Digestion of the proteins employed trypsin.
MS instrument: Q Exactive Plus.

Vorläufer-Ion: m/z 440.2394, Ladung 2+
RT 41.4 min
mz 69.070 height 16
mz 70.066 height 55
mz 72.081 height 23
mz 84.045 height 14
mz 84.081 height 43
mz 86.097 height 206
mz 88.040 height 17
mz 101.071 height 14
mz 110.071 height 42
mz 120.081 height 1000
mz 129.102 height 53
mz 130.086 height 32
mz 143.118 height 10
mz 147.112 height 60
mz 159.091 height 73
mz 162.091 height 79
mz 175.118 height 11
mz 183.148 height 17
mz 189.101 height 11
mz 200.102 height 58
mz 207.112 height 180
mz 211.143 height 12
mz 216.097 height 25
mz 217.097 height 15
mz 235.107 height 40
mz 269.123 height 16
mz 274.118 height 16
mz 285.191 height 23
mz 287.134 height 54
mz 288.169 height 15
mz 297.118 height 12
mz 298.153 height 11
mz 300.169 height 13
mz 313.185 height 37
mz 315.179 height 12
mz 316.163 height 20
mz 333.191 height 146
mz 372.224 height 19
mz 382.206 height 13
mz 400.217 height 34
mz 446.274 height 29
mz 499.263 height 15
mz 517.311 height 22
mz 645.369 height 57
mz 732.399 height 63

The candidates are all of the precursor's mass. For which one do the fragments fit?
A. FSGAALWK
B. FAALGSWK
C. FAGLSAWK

Result: A, FSGAALWK. The b and y ion matches total 7 for A, 3 for B and 3 for C.

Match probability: 99%
Fragment annotation: 120.081 F immonium | 86.097 L/I immonium | 207.112 a2 | 333.191 y2 | 159.091 W immonium | 732.399 y7 | 147.112 y1 | 200.102 internal GAA | 645.369 y6 | 287.134 internal SGAA | 129.102 y1-H2O | 84.081 K-NH3 immonium | 235.107 b2 | 313.185 internal GAAL | 130.086 y1-NH3 | 446.274 y3 | 216.097 internal SGA | 517.311 y4 | 316.163 y2-NH3 | 274.118 b3-H2O | 217.097 b2-H2O | 300.169 internal LW | 315.179 y2-H2O